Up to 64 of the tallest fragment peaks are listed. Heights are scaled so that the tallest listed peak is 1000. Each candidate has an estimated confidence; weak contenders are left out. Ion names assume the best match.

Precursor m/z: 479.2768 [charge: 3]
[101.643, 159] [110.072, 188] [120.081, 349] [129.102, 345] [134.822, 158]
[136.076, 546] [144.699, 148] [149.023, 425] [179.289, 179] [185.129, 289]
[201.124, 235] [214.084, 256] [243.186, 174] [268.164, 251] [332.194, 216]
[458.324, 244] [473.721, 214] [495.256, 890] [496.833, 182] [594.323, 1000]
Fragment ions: 332.19 is y3; 495.26 is y4; 594.32 is y5; 129.10 is y1-H2O; 201.12 is y2-NH3; 268.16 is b3-H2O; 185.13 is int. AL; 136.08 is imm(Y)
Candidate: ITALLSGSVVYNAK (60%)
Measured neutral mass: 1434.809 Da

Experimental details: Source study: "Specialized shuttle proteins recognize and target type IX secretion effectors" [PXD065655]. In terms of species, the sample is from Flavobacterium johnsoniae. Conditions of this sample: strain: CJ1827 (streptomycin-resistant derivative of ATCC 17061); material: cell lysate; medium: Casitone Yeast Extract (CYE); extract: anti-GFP co-immunoprecipitation after DSSO cross-linking. Cleavage enzyme: trypsin. What were the spectra measured on? Q Exactive Plus. Fragments with a clear isotope pattern were recalculated as singly charged ions.